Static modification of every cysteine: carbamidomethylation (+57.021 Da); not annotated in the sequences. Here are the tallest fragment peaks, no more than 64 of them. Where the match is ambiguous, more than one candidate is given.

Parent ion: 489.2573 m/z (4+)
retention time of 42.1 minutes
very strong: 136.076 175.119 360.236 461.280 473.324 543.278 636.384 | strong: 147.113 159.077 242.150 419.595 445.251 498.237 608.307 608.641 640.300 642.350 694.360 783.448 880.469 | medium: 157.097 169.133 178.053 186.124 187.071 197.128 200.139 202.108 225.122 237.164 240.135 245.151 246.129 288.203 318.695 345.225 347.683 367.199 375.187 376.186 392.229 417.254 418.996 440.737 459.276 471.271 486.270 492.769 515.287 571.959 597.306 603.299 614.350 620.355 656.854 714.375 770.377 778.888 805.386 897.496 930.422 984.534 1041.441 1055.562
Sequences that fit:
#1 IQGVEDKEASNFYLGKR - 0.99
Mods: none
Elemental formula: C86H136N24O28
Precursor mass error: +2.3 ppm
Bonds covered: 12 of 16
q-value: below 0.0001
Source protein: Ribosomal protein L35 (Esi_0391_0021, D7G033)
Residues: 81-97
Organism: Ectocarpus siliculosus
Neutral mass: 1953.000 Da
Order not shown by the fragments: I1-Q2, G3-V4, K7-E8, G15-K16
Marked peaks:
y1 +R: 175.119
y3 +GK: 360.236
y4 +L: 473.324
y4²⁺: 237.164
y5 +Y: 636.384
y5²⁺: 318.695
y6 +F: 783.448
y6²⁺: 392.229
y7 +N: 897.496
y8 +S: 984.534
y8²⁺: 492.769
y9 +A: 1055.562
y11²⁺ +KE: 656.854
y12²⁺ +D: 714.375
y13²⁺ +E: 778.888
b2 +IQ: 242.150
y7-NH3: 880.469
y7-NH3²⁺: 440.737
y13-NH3²⁺: 770.377
b2-NH3: 225.122
internal GV: 157.097
internal AS: 159.077
internal GK: 186.124
imm(Y): 136.076

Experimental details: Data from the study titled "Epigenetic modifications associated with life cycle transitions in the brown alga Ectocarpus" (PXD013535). Origin (species): Ectocarpus siliculosus. The digestion used trypsin. Spectra from Q Exactive HF-X, fragmentation method HCD.